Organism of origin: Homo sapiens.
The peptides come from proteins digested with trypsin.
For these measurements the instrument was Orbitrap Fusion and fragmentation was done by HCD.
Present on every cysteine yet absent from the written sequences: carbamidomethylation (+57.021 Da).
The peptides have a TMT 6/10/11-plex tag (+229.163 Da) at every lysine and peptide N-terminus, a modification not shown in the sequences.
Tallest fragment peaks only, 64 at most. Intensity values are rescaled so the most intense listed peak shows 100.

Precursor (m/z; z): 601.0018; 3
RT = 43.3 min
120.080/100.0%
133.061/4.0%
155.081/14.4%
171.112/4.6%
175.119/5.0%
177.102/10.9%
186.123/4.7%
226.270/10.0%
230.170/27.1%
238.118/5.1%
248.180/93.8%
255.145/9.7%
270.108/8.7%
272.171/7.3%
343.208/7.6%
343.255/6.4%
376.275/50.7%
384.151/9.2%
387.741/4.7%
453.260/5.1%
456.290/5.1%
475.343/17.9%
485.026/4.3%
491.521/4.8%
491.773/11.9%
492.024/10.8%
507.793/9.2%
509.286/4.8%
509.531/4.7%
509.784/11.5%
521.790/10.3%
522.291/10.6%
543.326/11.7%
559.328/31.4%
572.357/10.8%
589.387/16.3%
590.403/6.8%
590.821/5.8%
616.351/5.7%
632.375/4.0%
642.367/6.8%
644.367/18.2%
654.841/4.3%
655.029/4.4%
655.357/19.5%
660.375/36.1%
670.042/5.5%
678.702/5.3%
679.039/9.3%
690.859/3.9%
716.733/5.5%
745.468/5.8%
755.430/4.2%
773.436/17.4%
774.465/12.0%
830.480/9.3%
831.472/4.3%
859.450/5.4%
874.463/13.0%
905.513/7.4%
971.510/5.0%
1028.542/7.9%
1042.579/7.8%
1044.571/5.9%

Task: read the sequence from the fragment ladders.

A neutral mass of 1799.984 Da follows from the precursor at m/z 601.0018 with charge 3+.

y ions, from the C-terminus, starting at water plus a proton (19.018):
y1 175.119: +156.101 = R
y2 272.171: +97.052 = P
y3 343.208: +71.037 = A
y4 456.290: +113.082 = L/I
y5 543.326: +87.036 = S
y6 644.367: +101.041 = T
y8 874.463: +230.096 = a gap, perhaps E + T, or M + V
y9 971.510: +97.047 = P
y10 1028.542: +57.032 = G
Final y -> MH+: 772.45 = an open gap

b ladder, read from the N-terminal end, beginning with a proton (1.007):
b1 343.255: +342.248 = L/I with the terminal +229.16
b3 559.328: +216.073 = a gap, perhaps D + T, or E + S
b4 660.375: +101.047 = T
b6 830.480: +170.105 = a gap, perhaps A + V, or G + L/I

Given the precursor mass, the b ion at 660.375 and the y ion at 1028.542 break bonds that are 113.08 apart: L/I

The steps fix L[gap 216.073]TLGP[gap 230.096]TSLAPR, where a mass stands for residues that they leave open. Read L as L or I.

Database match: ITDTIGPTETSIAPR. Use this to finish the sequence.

216.073 = TD (calculated 216.075)
230.096 = TE (calculated 230.090)
The whole peptide comes to 1799.983 Da, against 1799.984 measured.

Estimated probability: 0.99
Ion assignments:
y1 175.119
intact tag 230.170
y2-NH3 255.145
y2 272.171
y3 343.208
b1 343.255
y4 456.290
y5 543.326
b3 559.328
b4-H2O 642.367
y6 644.367
b4 660.375
b6 830.480
y8 874.463
y9 971.510
y10 1028.542